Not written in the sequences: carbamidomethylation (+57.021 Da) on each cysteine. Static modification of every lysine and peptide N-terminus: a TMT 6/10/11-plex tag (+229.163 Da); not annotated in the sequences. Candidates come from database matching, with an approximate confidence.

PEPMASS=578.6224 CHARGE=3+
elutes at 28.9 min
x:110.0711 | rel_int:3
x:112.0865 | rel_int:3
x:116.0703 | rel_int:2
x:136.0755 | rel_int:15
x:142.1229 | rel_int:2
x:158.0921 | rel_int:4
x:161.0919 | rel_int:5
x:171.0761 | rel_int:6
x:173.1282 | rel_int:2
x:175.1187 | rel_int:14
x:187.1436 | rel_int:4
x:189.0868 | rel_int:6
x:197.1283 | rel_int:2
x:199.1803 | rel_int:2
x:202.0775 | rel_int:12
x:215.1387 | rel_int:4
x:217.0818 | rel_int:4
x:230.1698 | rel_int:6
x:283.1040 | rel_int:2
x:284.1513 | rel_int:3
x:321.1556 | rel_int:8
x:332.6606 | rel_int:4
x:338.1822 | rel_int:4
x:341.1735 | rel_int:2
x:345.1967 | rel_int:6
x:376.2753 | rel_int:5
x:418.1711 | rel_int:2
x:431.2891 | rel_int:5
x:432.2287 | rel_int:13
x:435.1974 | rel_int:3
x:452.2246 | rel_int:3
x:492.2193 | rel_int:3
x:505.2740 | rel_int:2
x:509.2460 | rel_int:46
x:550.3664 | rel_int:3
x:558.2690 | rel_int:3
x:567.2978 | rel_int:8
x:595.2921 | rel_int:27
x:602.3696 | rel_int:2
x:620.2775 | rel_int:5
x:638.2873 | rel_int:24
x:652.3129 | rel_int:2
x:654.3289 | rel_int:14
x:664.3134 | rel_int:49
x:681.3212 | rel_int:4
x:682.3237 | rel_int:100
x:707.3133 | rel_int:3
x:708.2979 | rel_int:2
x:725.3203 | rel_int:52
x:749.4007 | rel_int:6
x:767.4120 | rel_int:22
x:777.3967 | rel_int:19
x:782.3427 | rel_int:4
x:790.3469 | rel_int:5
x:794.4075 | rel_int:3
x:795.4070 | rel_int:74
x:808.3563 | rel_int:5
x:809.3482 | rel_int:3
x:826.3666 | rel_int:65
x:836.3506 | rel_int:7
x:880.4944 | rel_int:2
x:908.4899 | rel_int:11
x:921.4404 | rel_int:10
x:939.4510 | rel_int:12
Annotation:
175.12	y(1)
338.18	y(2)
452.22	y(3)
509.25	y(4)
638.29	y(5)
725.32	y(6)
826.37	y(7)
939.45	y(8)
345.20	b(1)
432.23	b(2)
595.29	b(3)
682.32	b(4)
795.41	b(5)
908.49	b(6)
158.09	y(1)-NH3
321.16	y(2)-NH3
435.20	y(3)-NH3
492.22	y(4)-NH3
620.28	y(5)-H2O
707.31	y(6)-H2O
708.30	y(6)-NH3
808.36	y(7)-H2O
809.35	y(7)-NH3
921.44	y(8)-H2O
664.31	b(4)-H2O
777.40	b(5)-H2O
567.30	a(3)
654.33	a(4)
767.41	a(5)
880.49	a(6)
161.09	int(TS-CO)
171.08	int(TS-H2O)
187.14	int(LT-CO)
189.09	int(TS)
197.13	int(LT-H2O)
215.14	int(LT)
217.08	int(SE)
112.09	Imm-R-NH3
136.08	Imm-Y
230.17	intact tag
Leading candidate: DSYSLLTSEGNYR
Est. probability: 0.99
Chemical formula: C72[13C]4H117N18[15N]O27
Calculated monoisotopic mass: 1732.8471 Da
Precursor mass error: -1.0 ppm
Matched intensity: 88%
Cleavages seen: 12 of 12
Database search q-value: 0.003
From protein: FtsQ-type POTRA domain-containing protein (EU348_19560, A0A411DSE9)
Protein positions: 179-191
Neutral mass: 1732.845 Da
Order not fixed by the main ion series: none

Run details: Sample species: Chryseobacterium sp. P567. The sample: strain: WX1; material: cells; time: 24 h; medium: doxycycline degradation medium. Digested with trypsin. MS/MS on Orbitrap Exploris 480, fragmentation by HCD.